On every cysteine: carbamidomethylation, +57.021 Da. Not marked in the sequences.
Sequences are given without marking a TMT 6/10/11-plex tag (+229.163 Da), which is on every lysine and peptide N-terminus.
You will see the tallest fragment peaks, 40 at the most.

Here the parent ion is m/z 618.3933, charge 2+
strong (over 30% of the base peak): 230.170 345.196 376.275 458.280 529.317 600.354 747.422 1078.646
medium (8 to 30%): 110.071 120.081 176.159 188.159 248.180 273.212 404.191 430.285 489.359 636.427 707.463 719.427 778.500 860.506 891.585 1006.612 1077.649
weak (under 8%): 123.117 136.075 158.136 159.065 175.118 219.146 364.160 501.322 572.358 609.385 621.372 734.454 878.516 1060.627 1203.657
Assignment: DIAAFIK
Confidence: high, 99%
PTMs: only the fixed ones
Molecular formula: C53[13C]8H100N10[15N]2O14
Mass error: +2.4 ppm
Bonds covered: 6 of 6
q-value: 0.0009
Protein's organism: Nematostella vectensis
Observed mass: 1234.772 Da
Peaks accounted for: 120.081 [immonium F] | 230.170 [tag ion] | 345.196 [b1] | 376.275 [y1] | 430.285 [a2] | 458.280 [b2] | 489.359 [y2] | 501.322 [a3] | 529.317 [b3] | 572.358 [a4] | 600.354 [b4] | 609.385 [precursor-18^2] | 636.427 [y3] | 707.463 [y4] | 719.427 [a5] | 747.422 [b5] | 778.500 [y5] | 860.506 [b6] | 891.585 [y6]

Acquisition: The biological material was derived from Nematostella vectensis. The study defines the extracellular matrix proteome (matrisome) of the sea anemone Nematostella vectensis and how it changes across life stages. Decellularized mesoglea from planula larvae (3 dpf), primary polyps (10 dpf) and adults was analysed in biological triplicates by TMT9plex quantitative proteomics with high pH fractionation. Experimental condition: material: decellularized mesoglea (extracellular matrix). Protein cleavage by trypsin. Run on Q Exactive.